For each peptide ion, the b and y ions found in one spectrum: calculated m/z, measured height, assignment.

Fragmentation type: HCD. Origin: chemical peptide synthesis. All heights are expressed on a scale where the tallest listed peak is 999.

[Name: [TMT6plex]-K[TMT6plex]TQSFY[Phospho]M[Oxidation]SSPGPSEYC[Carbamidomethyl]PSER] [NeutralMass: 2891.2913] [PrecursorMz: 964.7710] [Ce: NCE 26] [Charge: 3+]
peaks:
Mz 175.119 rel 100 ion y(1)
Mz 408.771 rel 100 ion b(3)++
Mz 452.287 rel 90 ion b(4)++
Mz 488.246 rel 270 ion y(4)
Mz 525.821 rel 170 ion b(5)++
Mz 591.248 rel 70 ion y(10)++
Mz 639.775 rel 999 ion y(11)++
Mz 647.336 rel 210 ion b(6)++
Mz 648.277 rel 150 ion y(5)
Mz 683.291 rel 170 ion y(12)++
Mz 720.854 rel 280 ion b(7)++
Mz 764.370 rel 170 ion b(8)++
Mz 807.886 rel 440 ion b(9)++
Mz 811.340 rel 120 ion y(6)
Mz 884.923 rel 190 ion b(11)++
Mz 933.449 rel 100 ion b(12)++
Mz 1041.486 rel 120 ion b(14)++
Mz 1123.018 rel 140 ion b(15)++
Mz 1124.468 rel 160 ion y(9)
Mz 1181.489 rel 140 ion y(10)
Mz 1203.033 rel 150 ion b(16)++
Mz 1278.542 rel 749 ion y(11)
Mz 1365.574 rel 80 ion y(12)
Mz 1452.606 rel 90 ion y(13)
$$$$

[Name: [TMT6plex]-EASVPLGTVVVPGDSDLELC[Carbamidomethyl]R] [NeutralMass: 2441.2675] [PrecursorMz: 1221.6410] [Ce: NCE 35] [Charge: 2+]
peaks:
Mz 175.119 rel 110 ion y(1)
Mz 335.150 rel 30 ion y(2)
Mz 359.213 rel 230 ion b(1)
Mz 430.250 rel 220 ion b(2)
Mz 448.234 rel 130 ion y(3)
Mz 517.282 rel 999 ion b(3)
Mz 577.276 rel 30 ion y(4)
Mz 616.350 rel 869 ion b(4)
Mz 690.360 rel 490 ion y(5)
Mz 713.403 rel 60 ion b(5)
Mz 805.387 rel 20 ion y(6)
Mz 826.487 rel 110 ion b(6)
Mz 883.509 rel 70 ion b(7)
Mz 892.419 rel 529 ion y(7)
Mz 984.556 rel 120 ion b(8)
Mz 1064.468 rel 50 ion y(9)
Mz 1083.625 rel 120 ion b(9)
Mz 1161.521 rel 709 ion y(10)
Mz 1182.693 rel 160 ion b(10)
Mz 1260.589 rel 190 ion y(11)
Mz 1281.762 rel 180 ion b(11)
Mz 1359.657 rel 180 ion y(12)
Mz 1458.726 rel 100 ion y(13)
Mz 1550.863 rel 20 ion b(14)
Mz 1559.773 rel 80 ion y(14)
Mz 1616.795 rel 100 ion y(15)
Mz 1729.879 rel 50 ion y(16)
Mz 1826.932 rel 679 ion y(17)
Mz 1926.000 rel 30 ion y(18)
$$$$

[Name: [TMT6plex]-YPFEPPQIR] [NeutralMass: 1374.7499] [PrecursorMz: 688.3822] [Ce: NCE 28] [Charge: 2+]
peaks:
Mz 175.119 rel 130 ion y(1)
Mz 288.203 rel 10 ion y(2)
Mz 393.234 rel 999 ion b(1)
Mz 490.286 rel 30 ion b(2)
Mz 492.269 rel 50 ion y(8)++
Mz 610.367 rel 949 ion y(5)
Mz 637.355 rel 40 ion b(3)
Mz 739.410 rel 40 ion y(6)
Mz 766.397 rel 769 ion b(4)
Mz 863.450 rel 20 ion b(5)
Mz 886.478 rel 30 ion y(7)
Mz 983.531 rel 859 ion y(8)
Mz 1088.561 rel 50 ion b(7)
Mz 1201.646 rel 50 ion b(8)
$$$$

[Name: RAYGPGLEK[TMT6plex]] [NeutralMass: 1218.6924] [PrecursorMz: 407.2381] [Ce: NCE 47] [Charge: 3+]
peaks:
Mz 228.146 rel 100 ion b(2)
Mz 376.276 rel 999 ion y(1)
Mz 391.209 rel 210 ion b(3)
Mz 448.230 rel 869 ion b(4)
Mz 505.318 rel 639 ion y(2)
Mz 545.283 rel 150 ion b(5)
Mz 602.305 rel 509 ion b(6)
Mz 675.424 rel 60 ion y(4)
$$$$

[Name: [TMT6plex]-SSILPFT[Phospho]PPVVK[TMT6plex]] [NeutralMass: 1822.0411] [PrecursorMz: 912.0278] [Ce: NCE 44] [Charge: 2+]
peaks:
Mz 317.202 rel 230 ion b(1)
Mz 376.276 rel 529 ion y(1)
Mz 404.234 rel 999 ion b(2)
Mz 475.344 rel 380 ion y(2)
Mz 517.318 rel 959 ion b(3)
Mz 574.413 rel 70 ion y(3)
Mz 630.402 rel 649 ion b(4)
Mz 671.465 rel 340 ion y(4)
Mz 727.455 rel 50 ion b(5)
Mz 768.518 rel 589 ion y(5)
Mz 874.524 rel 40 ion b(6)
$$$$

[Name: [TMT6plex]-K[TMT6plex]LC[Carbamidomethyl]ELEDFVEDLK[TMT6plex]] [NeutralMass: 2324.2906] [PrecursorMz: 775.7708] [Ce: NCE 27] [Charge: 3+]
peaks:
Mz 376.276 rel 250 ion y(1)
Mz 489.360 rel 500 ion y(2)
Mz 495.296 rel 125 ion b(4)++
Mz 551.838 rel 125 ion b(5)++
Mz 604.387 rel 250 ion y(3)
Mz 616.360 rel 375 ion b(6)++
Mz 673.873 rel 999 ion b(7)++
Mz 733.429 rel 500 ion y(4)
Mz 747.407 rel 749 ion b(8)++
Mz 796.942 rel 624 ion b(9)++
Mz 832.498 rel 250 ion y(5)
Mz 861.463 rel 250 ion b(10)++
Mz 918.976 rel 375 ion b(11)++
Mz 979.566 rel 125 ion y(6)
$$$$

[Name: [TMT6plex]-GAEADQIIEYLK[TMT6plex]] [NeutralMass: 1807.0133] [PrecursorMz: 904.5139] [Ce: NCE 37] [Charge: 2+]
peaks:
Mz 287.192 rel 150 ion b(1)
Mz 358.229 rel 190 ion b(2)
Mz 376.276 rel 629 ion y(1)
Mz 487.271 rel 430 ion b(3)
Mz 489.360 rel 310 ion y(2)
Mz 558.308 rel 180 ion b(4)
Mz 652.423 rel 400 ion y(3)
Mz 673.335 rel 999 ion b(5)
Mz 781.466 rel 320 ion y(4)
Mz 801.394 rel 799 ion b(6)
Mz 894.550 rel 300 ion y(5)
Mz 914.478 rel 609 ion b(7)
Mz 1007.634 rel 100 ion y(6)
Mz 1027.562 rel 300 ion b(8)
Mz 1135.692 rel 170 ion y(7)
Mz 1156.605 rel 420 ion b(9)
Mz 1250.719 rel 60 ion y(8)
Mz 1319.668 rel 160 ion b(10)
Mz 1321.756 rel 70 ion y(9)
Mz 1432.752 rel 80 ion b(11)
Mz 1450.799 rel 50 ion y(10)
Mz 1521.836 rel 20 ion y(11)
$$$$

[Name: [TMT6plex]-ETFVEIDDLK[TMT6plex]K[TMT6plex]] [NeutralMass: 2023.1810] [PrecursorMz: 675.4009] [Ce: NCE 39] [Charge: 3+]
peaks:
Mz 359.213 rel 500 ion b(1)
Mz 367.270 rel 60 ion y(2)++
Mz 376.276 rel 450 ion y(1)
Mz 423.812 rel 999 ion y(3)++
Mz 460.260 rel 310 ion b(2)
Mz 481.326 rel 509 ion y(4)++
Mz 538.839 rel 70 ion y(5)++
Mz 595.381 rel 130 ion y(6)++
Mz 607.329 rel 340 ion b(3)
Mz 659.903 rel 70 ion y(7)++
Mz 706.397 rel 220 ion b(4)
Mz 709.437 rel 60 ion y(8)++
Mz 733.534 rel 70 ion y(2)
Mz 782.971 rel 40 ion y(9)++
Mz 824.964 rel 50 ion b(10)++
Mz 833.495 rel 60 ion y(10)++
Mz 835.440 rel 230 ion b(5)
Mz 846.618 rel 60 ion y(3)
Mz 948.524 rel 60 ion b(6)
Mz 961.645 rel 40 ion y(4)
Mz 1063.551 rel 100 ion b(7)
Mz 1076.672 rel 50 ion y(5)
Mz 1178.578 rel 100 ion b(8)
Mz 1189.756 rel 30 ion y(6)
Mz 1291.662 rel 10 ion b(9)
Mz 1318.798 rel 30 ion y(7)
$$$$

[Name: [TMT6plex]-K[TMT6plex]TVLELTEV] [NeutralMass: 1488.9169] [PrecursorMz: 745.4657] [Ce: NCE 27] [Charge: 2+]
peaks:
Mz 247.129 rel 30 ion y(2)
Mz 348.177 rel 50 ion y(3)
Mz 450.818 rel 100 ion b(4)++
Mz 461.261 rel 20 ion y(4)
Mz 515.339 rel 360 ion b(5)++
Mz 571.881 rel 490 ion b(6)++
Mz 587.428 rel 20 ion b(1)
Mz 622.405 rel 679 ion b(7)++
Mz 686.926 rel 999 ion b(8)++
Mz 688.476 rel 10 ion b(2)
Mz 787.544 rel 40 ion b(3)
Mz 900.628 rel 40 ion b(4)
Mz 1029.671 rel 50 ion b(5)
Mz 1142.755 rel 60 ion b(6)
Mz 1243.803 rel 30 ion b(7)
$$$$

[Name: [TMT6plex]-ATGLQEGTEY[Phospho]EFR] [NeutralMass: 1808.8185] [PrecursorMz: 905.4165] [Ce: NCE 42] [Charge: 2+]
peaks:
Mz 175.119 rel 979 ion y(1)
Mz 301.207 rel 749 ion b(1)
Mz 322.187 rel 999 ion y(2)
Mz 402.255 rel 360 ion b(2)
Mz 451.230 rel 100 ion y(3)
Mz 459.276 rel 789 ion b(3)
Mz 572.361 rel 669 ion b(4)
Mz 694.260 rel 210 ion y(4)
Mz 700.419 rel 430 ion b(5)
Mz 823.302 rel 40 ion y(5)
Mz 829.462 rel 230 ion b(6)
Mz 886.483 rel 110 ion b(7)
Mz 924.350 rel 40 ion y(6)
Mz 981.371 rel 240 ion y(7)
Mz 987.531 rel 80 ion b(8)
Mz 1116.573 rel 120 ion b(9)
Mz 1509.626 rel 40 ion y(12)
$$$$